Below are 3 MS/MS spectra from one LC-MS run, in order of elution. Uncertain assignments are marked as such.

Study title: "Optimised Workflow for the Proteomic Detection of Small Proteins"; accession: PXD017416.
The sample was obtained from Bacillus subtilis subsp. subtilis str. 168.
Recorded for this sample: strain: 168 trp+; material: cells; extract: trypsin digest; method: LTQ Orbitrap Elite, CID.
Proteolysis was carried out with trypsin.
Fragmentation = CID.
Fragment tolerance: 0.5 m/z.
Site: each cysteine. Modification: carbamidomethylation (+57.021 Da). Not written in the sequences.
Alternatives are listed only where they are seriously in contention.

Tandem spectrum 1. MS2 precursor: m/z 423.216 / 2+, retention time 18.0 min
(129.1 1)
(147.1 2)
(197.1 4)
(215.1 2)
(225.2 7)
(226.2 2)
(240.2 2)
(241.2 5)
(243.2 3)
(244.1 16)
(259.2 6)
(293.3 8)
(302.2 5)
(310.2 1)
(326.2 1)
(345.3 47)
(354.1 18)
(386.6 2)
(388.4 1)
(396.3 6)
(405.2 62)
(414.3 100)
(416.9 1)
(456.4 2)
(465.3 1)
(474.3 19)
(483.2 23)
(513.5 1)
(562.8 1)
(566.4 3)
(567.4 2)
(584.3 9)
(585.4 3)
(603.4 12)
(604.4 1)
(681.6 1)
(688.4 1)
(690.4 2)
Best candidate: ELEETPK (confidence 90%)
PTMs: none
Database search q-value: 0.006
Measured neutral mass: 844.417 Da
Stretches of unproven order: E1-L2, P6-K7
Marked peaks: 244.1 [y2], 345.3 [y3], 474.3 [y4], 603.4 [y5], 302.2 [y5^2+], 243.2 [b2], 456.4 [y4-H2O], 293.3 [y5-H2O^2+], 225.2 [b2-H2O], 354.1 [b3-H2O], 483.2 [b4-H2O], 584.3 [b5-H2O], 414.3 [prec-H2O^2+], 604.4 [y5 iso1]

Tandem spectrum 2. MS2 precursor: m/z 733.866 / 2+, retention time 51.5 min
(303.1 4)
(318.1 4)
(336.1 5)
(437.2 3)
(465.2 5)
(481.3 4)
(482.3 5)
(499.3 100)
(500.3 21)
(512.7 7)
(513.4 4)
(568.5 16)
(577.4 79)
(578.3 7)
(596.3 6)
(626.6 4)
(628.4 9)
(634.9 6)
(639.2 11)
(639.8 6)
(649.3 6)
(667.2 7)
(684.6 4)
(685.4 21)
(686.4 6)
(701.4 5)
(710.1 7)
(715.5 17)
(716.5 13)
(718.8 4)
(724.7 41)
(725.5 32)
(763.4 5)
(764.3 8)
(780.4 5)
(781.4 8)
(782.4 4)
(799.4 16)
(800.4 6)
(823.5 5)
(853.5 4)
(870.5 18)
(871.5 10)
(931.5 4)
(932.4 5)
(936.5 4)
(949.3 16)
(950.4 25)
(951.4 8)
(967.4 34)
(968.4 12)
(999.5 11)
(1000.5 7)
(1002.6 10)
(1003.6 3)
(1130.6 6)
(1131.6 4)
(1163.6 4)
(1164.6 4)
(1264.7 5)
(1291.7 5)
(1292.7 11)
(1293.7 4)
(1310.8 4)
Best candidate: none found
Measured neutral mass: 1465.717 Da

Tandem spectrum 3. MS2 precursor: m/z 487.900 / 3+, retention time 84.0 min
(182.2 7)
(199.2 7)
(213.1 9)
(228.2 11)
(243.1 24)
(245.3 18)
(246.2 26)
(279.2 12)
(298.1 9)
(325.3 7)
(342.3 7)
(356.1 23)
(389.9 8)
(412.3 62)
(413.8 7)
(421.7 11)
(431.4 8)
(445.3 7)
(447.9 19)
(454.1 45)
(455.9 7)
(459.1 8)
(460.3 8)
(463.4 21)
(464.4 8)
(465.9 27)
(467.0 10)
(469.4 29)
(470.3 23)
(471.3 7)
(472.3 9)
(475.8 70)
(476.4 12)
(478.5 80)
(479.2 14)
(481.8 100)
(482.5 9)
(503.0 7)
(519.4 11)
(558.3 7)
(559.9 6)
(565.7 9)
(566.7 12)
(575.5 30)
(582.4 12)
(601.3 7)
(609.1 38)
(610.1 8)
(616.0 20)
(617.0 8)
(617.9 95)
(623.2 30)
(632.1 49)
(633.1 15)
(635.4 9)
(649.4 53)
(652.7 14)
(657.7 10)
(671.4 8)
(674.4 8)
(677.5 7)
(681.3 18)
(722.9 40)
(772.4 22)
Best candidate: unknown
Measured neutral mass: 1460.678 Da